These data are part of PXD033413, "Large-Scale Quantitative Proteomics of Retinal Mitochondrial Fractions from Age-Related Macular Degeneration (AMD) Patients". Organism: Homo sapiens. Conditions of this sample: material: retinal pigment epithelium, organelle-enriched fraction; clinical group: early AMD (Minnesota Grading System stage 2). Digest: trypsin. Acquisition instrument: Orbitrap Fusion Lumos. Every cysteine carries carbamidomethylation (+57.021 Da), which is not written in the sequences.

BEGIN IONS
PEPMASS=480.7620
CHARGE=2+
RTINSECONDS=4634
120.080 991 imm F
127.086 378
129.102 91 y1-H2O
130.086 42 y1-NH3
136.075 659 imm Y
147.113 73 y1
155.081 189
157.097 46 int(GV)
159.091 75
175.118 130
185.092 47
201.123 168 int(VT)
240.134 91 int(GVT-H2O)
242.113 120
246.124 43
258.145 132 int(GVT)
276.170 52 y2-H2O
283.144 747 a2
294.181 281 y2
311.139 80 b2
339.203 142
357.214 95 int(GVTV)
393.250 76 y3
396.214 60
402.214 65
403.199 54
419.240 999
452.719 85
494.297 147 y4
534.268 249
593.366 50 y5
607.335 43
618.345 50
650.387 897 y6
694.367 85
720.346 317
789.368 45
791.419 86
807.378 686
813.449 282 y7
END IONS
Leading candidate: FYGVTVFK (confidence 0.99)
Chemical formula: C49H69N9O11 | Monoisotopic mass: 959.5117 Da | Error: -2.3 ppm | Intensity explained: 56% | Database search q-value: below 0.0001 | Protein match: Prolyl 3-hydroxylase 1 (P3H1, Q32P28) | Taxon: Homo sapiens | Precursor neutral mass: 959.509 Da | Order taken from the database: none
Apparently also in the isolation window: GPSWDPFR/2 at m/z 481.23, with 155.081 is b2; 175.118 is y1; 242.113 is b3; 419.240 is y3; 534.268 is y4; 720.346 is y5; 807.378 is y6